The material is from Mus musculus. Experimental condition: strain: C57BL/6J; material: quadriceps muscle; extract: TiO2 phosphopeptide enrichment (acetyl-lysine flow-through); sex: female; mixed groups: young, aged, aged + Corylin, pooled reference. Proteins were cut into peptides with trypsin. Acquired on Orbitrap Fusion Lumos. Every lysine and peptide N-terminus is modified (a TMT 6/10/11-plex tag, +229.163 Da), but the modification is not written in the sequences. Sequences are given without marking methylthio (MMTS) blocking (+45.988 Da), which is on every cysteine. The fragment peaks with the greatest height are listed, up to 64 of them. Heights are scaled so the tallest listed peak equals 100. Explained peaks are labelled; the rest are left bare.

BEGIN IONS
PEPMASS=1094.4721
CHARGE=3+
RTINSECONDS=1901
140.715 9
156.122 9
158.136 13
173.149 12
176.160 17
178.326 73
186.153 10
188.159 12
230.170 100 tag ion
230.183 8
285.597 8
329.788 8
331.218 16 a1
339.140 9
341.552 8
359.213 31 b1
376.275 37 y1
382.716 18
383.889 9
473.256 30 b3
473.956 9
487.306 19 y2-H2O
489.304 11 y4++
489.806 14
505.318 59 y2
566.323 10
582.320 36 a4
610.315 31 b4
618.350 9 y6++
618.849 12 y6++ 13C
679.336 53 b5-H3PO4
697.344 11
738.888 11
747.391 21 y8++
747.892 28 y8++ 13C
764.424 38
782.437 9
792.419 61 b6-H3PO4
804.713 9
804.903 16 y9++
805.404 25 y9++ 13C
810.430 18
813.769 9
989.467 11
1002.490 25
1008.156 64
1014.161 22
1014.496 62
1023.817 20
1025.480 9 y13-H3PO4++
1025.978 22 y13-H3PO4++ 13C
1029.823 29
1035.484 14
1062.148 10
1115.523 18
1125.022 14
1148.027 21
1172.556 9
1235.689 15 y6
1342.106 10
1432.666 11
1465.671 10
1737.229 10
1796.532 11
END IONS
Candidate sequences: {"EGGHS[+79.9663]LPM[+15.9949]S[+79.9663]QEDDEEEEKDEK": 0.99}
Formula: C120[13C]12H210N29[15N]3O58P2S
Share of listed intensity explained: 47%
Bond coverage: 9 of 20
From protein: Histidine-rich calcium-binding protein (Hrc, Q9WVE4)
Residues: 561-581